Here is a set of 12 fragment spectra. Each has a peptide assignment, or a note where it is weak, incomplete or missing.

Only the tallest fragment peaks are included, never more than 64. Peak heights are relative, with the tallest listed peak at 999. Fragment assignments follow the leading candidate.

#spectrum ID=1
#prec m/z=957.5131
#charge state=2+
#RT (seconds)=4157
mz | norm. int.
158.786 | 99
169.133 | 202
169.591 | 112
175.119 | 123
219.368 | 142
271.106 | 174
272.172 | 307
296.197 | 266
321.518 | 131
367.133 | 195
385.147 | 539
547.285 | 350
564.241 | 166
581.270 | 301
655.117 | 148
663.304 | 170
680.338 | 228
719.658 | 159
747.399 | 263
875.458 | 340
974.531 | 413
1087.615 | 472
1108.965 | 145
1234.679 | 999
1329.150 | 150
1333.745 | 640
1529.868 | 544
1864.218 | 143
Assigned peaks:
y11	1234.679
y12	1333.745
y14	1529.868
b4	385.147
y10	1087.615
y9	974.531
y5	547.285
y8	875.458
y2	272.172
b6	581.270
int. PVV	296.197
y7	747.399
b7	680.338
b4-H2O	367.133
b3	271.106
b7-NH3	663.304
b6-NH3	564.241
y1	175.119
ID: (fo)-NAGNPVVFIVQSLSSTPR
Estimated confidence: 70%
Next best: other - 30%
Neutral mass: 1913.012 Da

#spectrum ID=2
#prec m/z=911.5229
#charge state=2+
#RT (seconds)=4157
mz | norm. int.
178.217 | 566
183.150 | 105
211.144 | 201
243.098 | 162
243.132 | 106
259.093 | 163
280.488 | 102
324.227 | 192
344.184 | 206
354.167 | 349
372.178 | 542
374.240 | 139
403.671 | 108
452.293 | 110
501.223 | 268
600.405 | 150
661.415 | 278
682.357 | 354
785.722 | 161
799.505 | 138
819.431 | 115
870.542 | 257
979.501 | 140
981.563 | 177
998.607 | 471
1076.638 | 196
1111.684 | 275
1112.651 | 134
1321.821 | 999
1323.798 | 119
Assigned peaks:
y12	1321.821
b3	372.178
y9	998.607
b3-H2O	354.167
y12++	661.415
y10	1111.684
b4	501.223
y8	870.542
a3	344.184
int. PL	211.144
int. PLI	324.227
b2	259.093
y5	600.405
y3	374.240
y7	799.505
int. PL-CO	183.150
ID: (fo)-ETLEPLIQAAQLLQVK
Estimated confidence: 85%
Next best: other - 15%
Error: +3.6 ppm | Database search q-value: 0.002 | Neutral mass: 1821.031 Da | Stretches of unproven order: E1-T2, P5-L6, A10-Q11, Q14-K16

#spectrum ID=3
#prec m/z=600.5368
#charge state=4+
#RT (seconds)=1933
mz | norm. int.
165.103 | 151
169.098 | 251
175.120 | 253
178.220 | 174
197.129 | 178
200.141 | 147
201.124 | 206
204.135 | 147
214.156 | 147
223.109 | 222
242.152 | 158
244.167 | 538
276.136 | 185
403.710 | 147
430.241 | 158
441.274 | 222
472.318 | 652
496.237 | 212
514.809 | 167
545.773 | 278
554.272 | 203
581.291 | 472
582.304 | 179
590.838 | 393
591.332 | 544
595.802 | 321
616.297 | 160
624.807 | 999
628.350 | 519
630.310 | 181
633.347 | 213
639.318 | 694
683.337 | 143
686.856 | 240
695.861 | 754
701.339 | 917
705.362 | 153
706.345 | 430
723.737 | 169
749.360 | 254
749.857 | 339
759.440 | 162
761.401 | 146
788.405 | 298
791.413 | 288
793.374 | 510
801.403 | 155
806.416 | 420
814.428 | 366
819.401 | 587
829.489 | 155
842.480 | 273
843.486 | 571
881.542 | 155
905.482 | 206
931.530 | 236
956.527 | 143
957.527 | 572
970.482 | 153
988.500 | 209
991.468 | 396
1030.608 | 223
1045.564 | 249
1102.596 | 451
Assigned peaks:
y11++	624.807
b5	701.339
y2	244.167
y14++	793.374
y10++	581.291
y12++	706.345
y8	991.468
b6	814.428
y13++	749.857
y9++	545.773
y6	749.360
y8++	496.237
b8	988.500
b4	554.272
y11-NH3++	616.297
b8-H2O	970.482
ID: KYFDFLSSYSAVNQGHC(pam)HPK
Estimated confidence: 35%
Next best: other - 65%
Neutral mass: 2398.118 Da

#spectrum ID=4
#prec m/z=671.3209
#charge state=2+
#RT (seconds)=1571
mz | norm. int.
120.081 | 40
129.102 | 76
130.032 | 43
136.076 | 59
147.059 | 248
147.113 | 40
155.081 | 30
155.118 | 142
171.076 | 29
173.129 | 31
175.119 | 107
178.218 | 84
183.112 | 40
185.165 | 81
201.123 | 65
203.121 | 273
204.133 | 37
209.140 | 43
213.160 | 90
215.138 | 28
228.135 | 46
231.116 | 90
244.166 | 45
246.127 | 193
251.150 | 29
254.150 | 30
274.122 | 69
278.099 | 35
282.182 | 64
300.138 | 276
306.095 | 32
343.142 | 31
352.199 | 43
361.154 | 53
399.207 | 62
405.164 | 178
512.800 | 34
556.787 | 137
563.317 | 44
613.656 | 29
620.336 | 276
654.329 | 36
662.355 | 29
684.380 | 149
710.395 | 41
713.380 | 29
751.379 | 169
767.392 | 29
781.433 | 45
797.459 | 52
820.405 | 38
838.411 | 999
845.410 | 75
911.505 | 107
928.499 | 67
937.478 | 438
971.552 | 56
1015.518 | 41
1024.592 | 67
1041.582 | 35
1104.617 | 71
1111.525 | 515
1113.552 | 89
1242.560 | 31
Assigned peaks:
y8	838.411
y10	1111.525
y9	937.478
y6	620.336
a2	203.121
int. C(pam)V-CO	246.127
b3	405.164
y7	751.379
y1	175.119
b2	231.116
int. C(pam)V	274.122
int. TV	201.123
int. C(pam)VS	361.154
y5	563.317
int. TV-H2O	183.112
y8-H2O	820.405
int. MC(pam)-CO	278.099
int. MC(pam)	306.095
int. C(pam)VS-H2O	343.142
int. TV-CO	173.129
y11	1242.560
ID: VMC(pam)VSMGSTTVR
Estimated confidence: 90%
Error: +1.6 ppm | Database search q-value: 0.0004 | Neutral mass: 1340.627 Da | Stretches of unproven order: S8-V11

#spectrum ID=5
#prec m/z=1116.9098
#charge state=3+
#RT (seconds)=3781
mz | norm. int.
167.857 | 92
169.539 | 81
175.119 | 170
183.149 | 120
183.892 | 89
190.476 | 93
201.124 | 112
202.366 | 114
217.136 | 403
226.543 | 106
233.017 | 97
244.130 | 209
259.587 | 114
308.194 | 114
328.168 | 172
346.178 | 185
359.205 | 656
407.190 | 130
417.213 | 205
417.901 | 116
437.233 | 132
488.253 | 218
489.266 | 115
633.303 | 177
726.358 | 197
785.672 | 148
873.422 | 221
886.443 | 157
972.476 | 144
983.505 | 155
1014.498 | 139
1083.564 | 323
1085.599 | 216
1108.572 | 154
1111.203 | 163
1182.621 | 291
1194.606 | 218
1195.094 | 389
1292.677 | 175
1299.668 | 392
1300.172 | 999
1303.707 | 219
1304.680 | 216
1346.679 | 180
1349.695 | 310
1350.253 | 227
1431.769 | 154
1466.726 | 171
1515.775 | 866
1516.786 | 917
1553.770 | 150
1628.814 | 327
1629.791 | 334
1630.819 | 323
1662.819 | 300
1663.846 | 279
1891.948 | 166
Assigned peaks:
y23++	1300.172
y14 isotope	1516.786
y14	1515.775
y3	359.205
a2	217.136
y21++	1195.094
y24++	1349.695
y15	1662.819
y12	1303.707
b5	488.253
int. TAA	244.130
b4	417.213
b3	346.178
b6-H2O	633.303
b3-H2O	328.168
y26++	1466.726
y1	175.119
y18++	1014.498
int. TAAY	407.190
int. PLP	308.194
ID: MITAAYVPLPTYHN(deam)LFPDSMTATQLLVPSR
Estimated confidence: 65%
Next best: MITAAYVPLPTYHNLFPDSMTATQ(deam)LLVPSR - 20%; other - 15%
Positional isomers that this scan does not fully resolve.
Neutral mass: 3347.708 Da

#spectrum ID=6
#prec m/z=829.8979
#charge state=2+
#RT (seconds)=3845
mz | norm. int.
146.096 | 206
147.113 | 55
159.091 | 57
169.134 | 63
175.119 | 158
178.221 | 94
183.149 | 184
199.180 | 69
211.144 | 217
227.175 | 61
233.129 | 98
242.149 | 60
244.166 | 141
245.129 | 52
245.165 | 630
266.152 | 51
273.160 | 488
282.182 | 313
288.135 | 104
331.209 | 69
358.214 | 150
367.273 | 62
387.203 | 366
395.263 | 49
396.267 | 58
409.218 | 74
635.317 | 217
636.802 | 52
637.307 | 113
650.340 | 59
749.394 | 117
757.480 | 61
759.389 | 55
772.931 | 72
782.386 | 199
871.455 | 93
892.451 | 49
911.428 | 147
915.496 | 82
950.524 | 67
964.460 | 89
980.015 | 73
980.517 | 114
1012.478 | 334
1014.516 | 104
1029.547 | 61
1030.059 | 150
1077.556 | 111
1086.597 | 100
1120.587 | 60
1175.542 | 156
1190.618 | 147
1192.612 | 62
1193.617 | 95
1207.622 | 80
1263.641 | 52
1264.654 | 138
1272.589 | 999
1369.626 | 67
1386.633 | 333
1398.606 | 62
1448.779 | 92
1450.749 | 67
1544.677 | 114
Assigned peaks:
y10	1272.589
a2	245.165
b2	273.160
b3	387.203
y8	1012.478
y11	1386.633
y5	635.317
y6	782.386
y1	175.119
y9	1175.542
y7	911.428
y3	409.218
y2-NH3	245.129
y10++	636.802
ID: (+26)-VFNPYTEFPEFSR
Estimated confidence: 80%
Next best: other - 20%
Neutral mass: 1657.781 Da

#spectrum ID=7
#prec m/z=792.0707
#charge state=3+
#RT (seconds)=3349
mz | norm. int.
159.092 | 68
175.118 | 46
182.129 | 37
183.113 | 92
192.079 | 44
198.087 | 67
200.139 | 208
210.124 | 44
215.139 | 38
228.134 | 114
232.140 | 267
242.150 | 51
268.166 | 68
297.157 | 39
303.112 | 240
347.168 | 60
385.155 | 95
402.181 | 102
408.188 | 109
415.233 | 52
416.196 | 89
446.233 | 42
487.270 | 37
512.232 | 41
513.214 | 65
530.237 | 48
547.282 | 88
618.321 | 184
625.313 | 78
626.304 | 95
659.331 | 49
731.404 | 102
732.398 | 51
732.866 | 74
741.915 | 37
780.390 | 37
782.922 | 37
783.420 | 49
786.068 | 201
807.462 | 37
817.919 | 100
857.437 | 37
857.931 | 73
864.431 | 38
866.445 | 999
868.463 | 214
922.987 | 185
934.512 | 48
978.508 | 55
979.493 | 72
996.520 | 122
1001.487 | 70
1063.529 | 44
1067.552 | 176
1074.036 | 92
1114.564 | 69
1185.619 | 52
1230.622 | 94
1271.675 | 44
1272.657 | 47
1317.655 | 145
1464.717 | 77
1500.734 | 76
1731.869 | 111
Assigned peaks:
y16++	866.445
y2	232.140
int. C(pam)Q	303.112
y8	868.463
a2	200.139
precursor-H2O+++	786.068
y17++	922.987
y6	618.321
y10	1067.552
y12	1317.655
y9	996.520
b2	228.134
y16	1731.869
b3	402.181
y7	731.404
y15++	817.919
b3-NH3	385.155
y11	1230.622
y19++	1074.036
int. C(pam)QL	416.196
y5	547.282
b5-H2O	625.313
y13	1464.717
y13++	732.866
y16-NH3++	857.931
y9-NH3	979.493
y20-H2O++	1114.564
int. LPG	268.166
b4-NH3	513.214
y3	347.168
y9-H2O	978.508
int. PGLF	415.233
int. QL	242.150
y12++	659.331
b4	530.237
y1	175.118
b19-NH3++	1063.529
b2-H2O	210.124
b4-H2O	512.232
y16-H2O++	857.437
ID: QVC(pam)QLPGLFSYAQHIASIDGR
Estimated confidence: 90%
Error: +0.1 ppm | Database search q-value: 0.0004 | Neutral mass: 2373.190 Da | Stretches of unproven order: Q1-V2, G7-L8, S17-I18

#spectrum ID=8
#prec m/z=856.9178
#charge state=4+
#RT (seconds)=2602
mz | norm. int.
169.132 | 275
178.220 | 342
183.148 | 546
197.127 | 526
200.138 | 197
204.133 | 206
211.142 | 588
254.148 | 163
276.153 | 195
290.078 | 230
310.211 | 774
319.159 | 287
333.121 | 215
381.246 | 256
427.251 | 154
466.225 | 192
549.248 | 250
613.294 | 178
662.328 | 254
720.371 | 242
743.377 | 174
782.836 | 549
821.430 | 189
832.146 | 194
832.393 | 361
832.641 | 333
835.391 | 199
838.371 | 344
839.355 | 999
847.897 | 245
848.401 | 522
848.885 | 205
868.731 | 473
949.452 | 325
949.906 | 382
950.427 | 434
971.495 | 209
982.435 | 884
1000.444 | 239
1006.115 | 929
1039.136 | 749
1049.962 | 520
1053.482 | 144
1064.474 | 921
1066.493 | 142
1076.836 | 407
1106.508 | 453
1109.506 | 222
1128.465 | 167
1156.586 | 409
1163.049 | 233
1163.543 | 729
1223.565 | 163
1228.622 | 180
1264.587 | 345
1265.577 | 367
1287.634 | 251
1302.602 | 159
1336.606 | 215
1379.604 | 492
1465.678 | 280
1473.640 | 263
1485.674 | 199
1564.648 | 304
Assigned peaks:
y26+++	1006.115
y25+++	982.435
b3	310.211
y27+++	1039.136
y13++	782.836
b2	197.127
y22+++	868.731
y28+++	1076.836
y29++++ isotope	832.393
y29++++ 2nd isotope	832.641
y13	1564.648
a2	169.132
int. PLVA	381.246
y5	549.248
y2	276.153
y29++++	832.146
b8	821.430
y9	1128.465
y22++	1302.602
ID: VPLVAPEDLRDDIIENAPTTHTE(cam)EYSGEEK
Estimated confidence: 15%
Next best: VPLVAPEDLRDDIIENAPTTHTEE(cam)YSGEEK - 15%; other - 70%
Positional isomers that this scan does not fully resolve.
Neutral mass: 3423.642 Da

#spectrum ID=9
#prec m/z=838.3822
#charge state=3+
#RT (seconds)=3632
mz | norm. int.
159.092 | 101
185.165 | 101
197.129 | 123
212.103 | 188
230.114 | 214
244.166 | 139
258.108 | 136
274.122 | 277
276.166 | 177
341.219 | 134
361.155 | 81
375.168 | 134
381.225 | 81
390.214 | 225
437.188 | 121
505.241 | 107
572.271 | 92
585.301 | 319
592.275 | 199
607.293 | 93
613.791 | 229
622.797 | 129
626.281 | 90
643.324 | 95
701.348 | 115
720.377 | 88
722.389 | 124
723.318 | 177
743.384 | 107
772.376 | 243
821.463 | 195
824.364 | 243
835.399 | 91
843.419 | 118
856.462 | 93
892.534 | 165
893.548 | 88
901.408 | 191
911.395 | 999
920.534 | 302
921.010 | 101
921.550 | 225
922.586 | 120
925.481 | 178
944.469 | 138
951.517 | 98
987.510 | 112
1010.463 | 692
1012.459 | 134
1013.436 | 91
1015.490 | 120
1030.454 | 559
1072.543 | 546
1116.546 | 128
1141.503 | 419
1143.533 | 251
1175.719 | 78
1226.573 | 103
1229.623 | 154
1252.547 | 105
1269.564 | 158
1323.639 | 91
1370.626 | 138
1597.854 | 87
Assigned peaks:
y8	911.395
y9	1010.463
b8	1030.454
y10	1141.503
b9	1143.533
y7	824.364
y3	390.214
int. TQ	230.114
y5	592.275
b7	901.408
int. TQ-H2O	212.103
y6	723.318
y11	1269.564
int. QE	258.108
b3	341.219
y4	505.241
y11-NH3	1252.547
b10-H2O	1226.573
immonium W	159.092
a2	185.165
b5	643.324
b8-NH3	1013.436
y11-H2O++	626.281
int. TQM	361.155
ID: VLQC(pam)QEEELTQMVSTMSDGWK
Estimated confidence: 75%
Next best: other - 25%
Neutral mass: 2512.125 Da

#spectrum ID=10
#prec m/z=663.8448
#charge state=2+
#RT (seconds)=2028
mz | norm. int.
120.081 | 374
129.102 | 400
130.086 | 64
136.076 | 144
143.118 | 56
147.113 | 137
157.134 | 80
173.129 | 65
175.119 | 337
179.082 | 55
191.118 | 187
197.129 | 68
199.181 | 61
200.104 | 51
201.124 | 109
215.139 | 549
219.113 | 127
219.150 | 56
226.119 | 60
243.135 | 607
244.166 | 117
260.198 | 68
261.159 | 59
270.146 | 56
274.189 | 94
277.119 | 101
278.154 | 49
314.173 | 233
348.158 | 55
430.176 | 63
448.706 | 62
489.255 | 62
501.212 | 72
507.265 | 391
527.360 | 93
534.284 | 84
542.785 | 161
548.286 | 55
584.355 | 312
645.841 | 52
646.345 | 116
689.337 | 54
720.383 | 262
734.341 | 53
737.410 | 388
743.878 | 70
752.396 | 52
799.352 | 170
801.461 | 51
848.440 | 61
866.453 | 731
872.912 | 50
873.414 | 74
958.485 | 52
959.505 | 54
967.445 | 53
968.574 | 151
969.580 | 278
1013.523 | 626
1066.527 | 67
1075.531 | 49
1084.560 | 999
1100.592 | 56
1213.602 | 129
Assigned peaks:
y9	1084.560
y7	866.453
y8	1013.523
b2	243.135
a2	215.139
y8++	507.265
y6	737.410
immonium F	120.081
y1	175.119
y5	584.355
y6-NH3	720.383
b3	314.173
int. AF-CO	191.118
y9++	542.785
y10	1213.602
int. AF	219.113
int. FE	277.119
y2	274.189
int. AFEH(ox)	501.212
int. FEH(ox)	430.176
y7-H2O	848.440
int. EAF	348.158
ID: LEAFEH(ox)PNVVR
Estimated confidence: 75%
Next best: other - 25%
Neutral mass: 1325.675 Da

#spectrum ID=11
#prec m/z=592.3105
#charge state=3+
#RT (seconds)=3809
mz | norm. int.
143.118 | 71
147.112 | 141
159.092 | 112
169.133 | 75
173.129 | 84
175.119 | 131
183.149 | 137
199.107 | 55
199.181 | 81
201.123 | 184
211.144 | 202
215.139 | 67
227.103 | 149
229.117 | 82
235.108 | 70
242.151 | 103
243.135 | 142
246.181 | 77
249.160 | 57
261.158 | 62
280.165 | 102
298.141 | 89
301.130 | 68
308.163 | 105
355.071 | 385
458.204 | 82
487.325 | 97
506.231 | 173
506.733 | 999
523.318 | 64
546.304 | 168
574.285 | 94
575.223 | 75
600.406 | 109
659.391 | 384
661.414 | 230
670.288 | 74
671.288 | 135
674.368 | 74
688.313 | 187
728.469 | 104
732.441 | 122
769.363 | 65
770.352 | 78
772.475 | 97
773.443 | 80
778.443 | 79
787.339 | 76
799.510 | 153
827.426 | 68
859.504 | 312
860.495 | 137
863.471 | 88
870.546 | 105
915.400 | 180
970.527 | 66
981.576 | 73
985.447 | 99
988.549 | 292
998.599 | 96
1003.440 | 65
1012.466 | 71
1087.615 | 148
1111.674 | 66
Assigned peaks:
y5	659.391
y7	859.504
y8	988.549
b7	688.313
y4	546.304
y9	1087.615
y1	147.112
b7-NH3	671.288
immonium W	159.092
b10-H2O	985.447
y6	772.475
b8-NH3	770.352
y2	246.181
b6	575.223
b7-H2O	670.288
y8-H2O	970.527
b10	1003.440
b8-H2O	769.363
ID: AASNC(pam)GIVESILNWVK
Estimated confidence: 70%
Next best: other - 30%
Neutral mass: 1773.910 Da

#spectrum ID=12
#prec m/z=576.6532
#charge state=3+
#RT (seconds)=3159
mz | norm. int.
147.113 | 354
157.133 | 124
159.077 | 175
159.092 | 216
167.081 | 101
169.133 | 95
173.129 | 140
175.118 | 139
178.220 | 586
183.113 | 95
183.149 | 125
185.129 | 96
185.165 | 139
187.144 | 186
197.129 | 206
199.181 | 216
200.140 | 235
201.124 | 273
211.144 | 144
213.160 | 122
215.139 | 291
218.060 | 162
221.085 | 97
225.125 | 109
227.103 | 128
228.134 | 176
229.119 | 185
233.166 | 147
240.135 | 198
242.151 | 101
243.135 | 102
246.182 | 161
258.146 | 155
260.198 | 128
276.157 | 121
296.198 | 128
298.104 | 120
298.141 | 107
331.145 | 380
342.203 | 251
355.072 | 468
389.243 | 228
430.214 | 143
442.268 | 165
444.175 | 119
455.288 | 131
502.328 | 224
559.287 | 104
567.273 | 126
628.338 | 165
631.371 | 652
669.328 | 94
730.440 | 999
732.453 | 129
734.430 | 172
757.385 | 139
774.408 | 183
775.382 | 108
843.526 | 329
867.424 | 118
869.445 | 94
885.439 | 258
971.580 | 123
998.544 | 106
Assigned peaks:
y6	730.440
y5	631.371
y1	147.113
y7	843.526
b2	215.139
b7	885.439
int. IVE	342.203
y3	389.243
y4	502.328
b2-H2O	197.129
a2	187.144
b4	442.268
b5	628.338
y2-H2O	258.146
b6	757.385
int. IVEL	455.288
b3-H2O	296.198
y8	971.580
y2	276.157
int. QE(cam)E	444.175
b7-H2O	867.424
ID: LTVQE(cam)EQIVELIEK
Estimated confidence: 65%
Next best: LTVQEE(cam)QIVELIEK - 10%; other - 25%
Positional isomers that this scan does not fully resolve.
Neutral mass: 1726.938 Da

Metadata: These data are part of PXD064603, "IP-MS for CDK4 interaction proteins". The sample was prepared from Homo sapiens. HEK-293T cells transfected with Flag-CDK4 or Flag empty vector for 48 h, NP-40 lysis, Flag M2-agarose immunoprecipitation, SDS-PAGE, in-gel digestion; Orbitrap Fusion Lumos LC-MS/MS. Experimental condition: strain: HEK-293T; material: cells; genotype: Flag-CDK4 overexpression; treatment: anti-Flag immunoprecipitation; time: 48 h after transfection; extract: Flag M2-agarose pull-down, SDS-PAGE. Digested with trypsin. Fragmentation: HCD; instrument: Orbitrap Fusion Lumos.